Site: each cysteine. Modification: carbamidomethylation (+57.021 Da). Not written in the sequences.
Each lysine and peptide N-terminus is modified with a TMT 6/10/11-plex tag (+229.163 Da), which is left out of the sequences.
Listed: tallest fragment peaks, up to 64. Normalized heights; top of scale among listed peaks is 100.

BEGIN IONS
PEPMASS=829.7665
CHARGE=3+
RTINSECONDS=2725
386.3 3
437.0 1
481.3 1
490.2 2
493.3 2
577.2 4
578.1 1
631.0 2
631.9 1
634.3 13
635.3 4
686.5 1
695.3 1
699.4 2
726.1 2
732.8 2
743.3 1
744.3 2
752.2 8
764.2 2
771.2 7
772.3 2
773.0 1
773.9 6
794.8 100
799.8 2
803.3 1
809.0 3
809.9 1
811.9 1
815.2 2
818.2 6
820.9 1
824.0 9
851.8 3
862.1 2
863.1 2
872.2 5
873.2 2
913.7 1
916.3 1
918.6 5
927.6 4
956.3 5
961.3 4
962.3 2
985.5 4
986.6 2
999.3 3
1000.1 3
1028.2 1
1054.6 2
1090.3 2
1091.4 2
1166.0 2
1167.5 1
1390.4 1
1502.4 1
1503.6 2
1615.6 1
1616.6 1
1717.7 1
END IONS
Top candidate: AQCCIVENGQILTHGSGGK (very high, 99%)
Modified residues: only the fixed ones
Molecular formula: C98[13C]8H177N29[15N]2O33S2
Monoisotopic mass: 2486.2776 Da
Intensity explained: 30%
Measured neutral mass: 2486.278 Da
Order taken from the database: A1-I5, N8-I11, G17-K19
Peaks accounted for: 490.2 (y3), 577.2 (y4), 634.3 (y5), 771.2 (y6), 386.3 (y6++), 872.2 (y7), 985.5 (y8), 699.4 (y12++), 862.1 (b5), 961.3 (b6), 1090.3 (b7), 927.6 (b14++), 999.3 (b16++), 824.0 (p-H2O+++), 578.1 (y4 iso1), 635.3 (y5 iso1), 772.3 (y6 iso1), 873.2 (y7 iso1), 962.3 (b6 iso1), 986.6 (y8 iso1), 1091.4 (b7 iso1)

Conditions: The sample was prepared from Mus musculus. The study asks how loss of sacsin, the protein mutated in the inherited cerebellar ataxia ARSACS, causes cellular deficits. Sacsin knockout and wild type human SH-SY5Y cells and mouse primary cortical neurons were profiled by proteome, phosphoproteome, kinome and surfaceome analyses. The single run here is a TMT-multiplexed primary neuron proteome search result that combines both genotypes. Protein digestion was performed with trypsin. The fragments were produced by CID. Low-resolution MS/MS; allow 0.5 m/z on fragment masses.